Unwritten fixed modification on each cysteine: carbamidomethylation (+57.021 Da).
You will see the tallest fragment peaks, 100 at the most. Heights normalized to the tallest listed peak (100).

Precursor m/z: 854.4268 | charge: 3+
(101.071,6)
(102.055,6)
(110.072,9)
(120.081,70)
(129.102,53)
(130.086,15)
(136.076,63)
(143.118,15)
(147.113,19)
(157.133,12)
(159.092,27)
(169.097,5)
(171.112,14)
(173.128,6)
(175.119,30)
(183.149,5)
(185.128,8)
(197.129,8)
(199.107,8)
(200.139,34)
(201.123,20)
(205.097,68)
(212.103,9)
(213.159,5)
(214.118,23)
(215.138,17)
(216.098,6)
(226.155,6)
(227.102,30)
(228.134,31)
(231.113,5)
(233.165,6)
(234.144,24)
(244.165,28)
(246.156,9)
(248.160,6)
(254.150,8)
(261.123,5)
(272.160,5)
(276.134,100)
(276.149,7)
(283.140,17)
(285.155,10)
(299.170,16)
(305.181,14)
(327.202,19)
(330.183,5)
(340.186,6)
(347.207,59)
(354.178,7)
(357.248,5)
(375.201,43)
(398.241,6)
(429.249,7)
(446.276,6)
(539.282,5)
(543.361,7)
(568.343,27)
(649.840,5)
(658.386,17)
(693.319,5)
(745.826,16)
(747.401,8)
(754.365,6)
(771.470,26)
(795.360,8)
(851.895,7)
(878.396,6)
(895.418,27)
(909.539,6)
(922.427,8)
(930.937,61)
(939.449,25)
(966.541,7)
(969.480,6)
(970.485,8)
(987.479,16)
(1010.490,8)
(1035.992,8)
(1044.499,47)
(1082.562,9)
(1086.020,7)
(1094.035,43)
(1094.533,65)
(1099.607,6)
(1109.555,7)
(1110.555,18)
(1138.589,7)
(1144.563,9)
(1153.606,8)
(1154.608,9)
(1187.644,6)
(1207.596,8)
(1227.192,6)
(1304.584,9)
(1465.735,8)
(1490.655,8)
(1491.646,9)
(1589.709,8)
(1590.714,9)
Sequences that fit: {"FGAVVNIASIVGETGNAGQTNYAASK and a sodium ion in place of a proton (+21.982 Da), position not fixed by the fragments": "90%"}
Neutral mass: 2560.259 Da
Identified fragments: imm. Q (101.071), imm. F (120.081), y_1-H2O (129.102), y_1-NH3 (130.086), imm. Y (136.076), AV-CO internal (143.118), y_1 (147.113), IA-CO internal (157.133), AV internal (171.112), SI-CO internal (173.128), IA internal (185.128), NI-CO internal (200.139), SI internal (201.123), b_2 (205.097), IV internal (213.159), VN internal (214.118), TN internal (216.098), NI internal (228.134), y_2 (234.144), IAS-H2O internal (254.150), IAS internal (272.160), b_3 (276.134), NIA internal (299.170), y_3 (305.181), VNI internal (327.202), a_4 (347.207), b_4 (375.201), VNIA internal (398.241), y_5 (539.282), y_15 2+ (745.826), y_7 (754.365), y_16 2+ (795.360), y_17 2+ (851.895), y_18 2+ (895.418), y_9-NH3 (922.427), y_19 2+ (930.937), y_9 (939.449), y_20 2+ (987.479), y_10 (1010.490), y_21-NH3 2+ (1035.992), y_21 2+ (1044.499), y_22 2+ (1094.035), y_22 2+ iso1 (1094.533), y_25 2+ (1207.596), y_15 (1490.655), y_15 iso1 (1491.646), y_16 (1589.709), y_16 iso1 (1590.714)

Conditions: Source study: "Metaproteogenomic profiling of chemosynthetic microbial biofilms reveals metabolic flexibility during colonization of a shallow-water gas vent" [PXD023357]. Sample details: organism: microbial mat metagenome (Epsilon- and Gammaproteobacteria); material: filamentous microbial biofilm; setting: shallow-water marine gas vent, about 3 m depth; extract: total protein, Laemmli buffer and urea, in-gel trypsin digest; method: label-free nanoLC-MS/MS, C18, Q Exactive HF, data-dependent acquisition. Proteins were subjected to digestion with trypsin.